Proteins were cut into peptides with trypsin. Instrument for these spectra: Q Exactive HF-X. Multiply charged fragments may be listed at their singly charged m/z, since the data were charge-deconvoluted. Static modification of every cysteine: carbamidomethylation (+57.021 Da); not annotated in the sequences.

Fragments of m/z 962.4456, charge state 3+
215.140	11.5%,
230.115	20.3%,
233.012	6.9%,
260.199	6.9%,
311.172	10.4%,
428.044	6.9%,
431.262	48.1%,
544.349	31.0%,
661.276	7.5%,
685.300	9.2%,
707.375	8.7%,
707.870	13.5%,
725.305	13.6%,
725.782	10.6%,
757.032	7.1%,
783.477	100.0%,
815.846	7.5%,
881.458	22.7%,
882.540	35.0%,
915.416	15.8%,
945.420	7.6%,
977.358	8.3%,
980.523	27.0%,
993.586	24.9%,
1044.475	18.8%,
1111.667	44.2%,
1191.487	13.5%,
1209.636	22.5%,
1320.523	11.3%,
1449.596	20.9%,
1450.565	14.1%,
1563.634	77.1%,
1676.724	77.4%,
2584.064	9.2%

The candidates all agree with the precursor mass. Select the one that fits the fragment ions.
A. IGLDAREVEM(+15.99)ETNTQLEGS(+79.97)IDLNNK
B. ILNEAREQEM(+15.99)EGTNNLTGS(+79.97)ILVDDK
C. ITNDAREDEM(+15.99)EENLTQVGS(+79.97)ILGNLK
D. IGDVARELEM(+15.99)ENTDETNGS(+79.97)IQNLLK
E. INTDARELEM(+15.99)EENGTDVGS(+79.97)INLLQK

C, i.e. ITNDAREDEM(+15.99)EENLTQVGS(+79.97)ILGNLK.

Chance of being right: 99%
Identified fragments:
215.14 → b2+
230.12 → int TQ
260.20 → y2+
311.17 → b3-H2O+
431.26 → y4+
544.35 → y5+
725.31 → b12++
783.48 → y8-H3PO4+
881.46 → y8+
882.54 → y9-H3PO4+
915.42 → b8+
980.52 → y9+
1044.48 → b9+
1111.67 → y11-H3PO4+
1191.49 → b10+
1209.64 → y11+
1320.52 → b11+
1449.60 → b12+
1563.63 → b13+
1676.72 → b14+